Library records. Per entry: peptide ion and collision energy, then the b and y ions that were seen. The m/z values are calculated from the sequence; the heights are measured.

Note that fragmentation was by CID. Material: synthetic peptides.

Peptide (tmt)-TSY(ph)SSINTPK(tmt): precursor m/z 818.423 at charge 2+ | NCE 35
331.218 = 7 [b1] / 376.276 = 19 [y1] / 418.250 = 3 [b2] / 473.328 = 94 [y2] / 574.376 = 18 [y3] / 661.280 = 2 [b3] / 688.419 = 26 [y4] / 748.312 = 4 [b4] / 801.503 = 100 [y5] / 835.344 = 3 [b5]
888.535 = 8 [y6] / 948.428 = 8 [b6] / 975.567 = 8 [y7] / 1062.471 = 20 [b7] / 1163.518 = 9 [b8] / 1218.597 = 3 [y8] / 1260.571 = 3 [b9] / 1305.629 = 8 [y9]

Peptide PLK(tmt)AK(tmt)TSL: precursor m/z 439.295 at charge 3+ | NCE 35
132.102 = 2 [y1] / 211.144 = 9 [b2] / 219.134 = 5 [y2] / 284.705 = 57 [b3²⁺] / 320.182 = 21 [y3] / 339.223 = 5 [y4²⁺] / 374.742 = 11 [y5²⁺] / 498.852 = 100 [b5²⁺] / 549.376 = 19 [b6²⁺] / 553.371 = 74 [y6²⁺]
568.402 = 21 [b3] / 592.892 = 11 [b7²⁺] / 609.913 = 20 [y7²⁺] / 639.439 = 1 [b4] / 677.440 = 7 [y4] / 748.477 = 13 [y5]

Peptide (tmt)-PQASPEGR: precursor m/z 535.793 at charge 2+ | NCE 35
175.119 = 7 [y1] / 232.140 = 53 [y2] / 327.223 = 2 [b1] / 455.282 = 11 [b2] / 458.236 = 20 [y4] / 526.319 = 63 [b3] / 545.268 = 7 [y5] / 613.351 = 37 [b4] / 616.305 = 8 [y6] / 710.403 = 1 [b5]
744.363 = 5 [y7] / 839.446 = 100 [b6] / 896.468 = 18 [b7]

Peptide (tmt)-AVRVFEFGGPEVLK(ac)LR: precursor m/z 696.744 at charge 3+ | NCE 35
229.658 = 5 [y3²⁺] / 278.692 = 9 [b3²⁺] / 288.203 = 5 [y2] / 301.207 = 6 [b1] / 328.226 = 2 [b4²⁺] / 400.276 = 6 [b2] / 401.760 = 8 [b5²⁺] / 448.782 = 9 [y7²⁺] / 458.309 = 17 [y3] / 466.282 = 60 [b6²⁺]
477.293 = 1 [y8²⁺] / 539.816 = 18 [b7²⁺] / 556.377 = 2 [b3] / 568.327 = 11 [b8²⁺] / 571.393 = 37 [y4] / 579.338 = 2 [y10²⁺] / 596.837 = 37 [b9²⁺] / 645.364 = 13 [b10²⁺] / 655.445 = 3 [b4] / 670.461 = 50 [y5]
709.885 = 100 [b11²⁺] / 759.419 = 71 [b12²⁺] / 799.504 = 11 [y6] / 802.514 = 7 [b5] / 815.961 = 57 [b13²⁺] / 844.978 = 4 [y14²⁺] / 894.512 = 10 [y15²⁺] / 896.556 = 29 [y7] / 901.014 = 57 [b14²⁺] / 931.556 = 17 [b6]
953.578 = 19 [y8] / 957.556 = 19 [b15²⁺] / 1010.599 = 31 [y9] / 1078.625 = 4 [b7] / 1135.646 = 5 [b8] / 1157.668 = 26 [y10] / 1192.668 = 8 [b9] / 1286.710 = 3 [y11] / 1418.763 = 2 [b11] / 1433.779 = 3 [y12]
1517.831 = 1 [b12] / 1532.847 = 2 [y13] / 1630.915 = 2 [b13]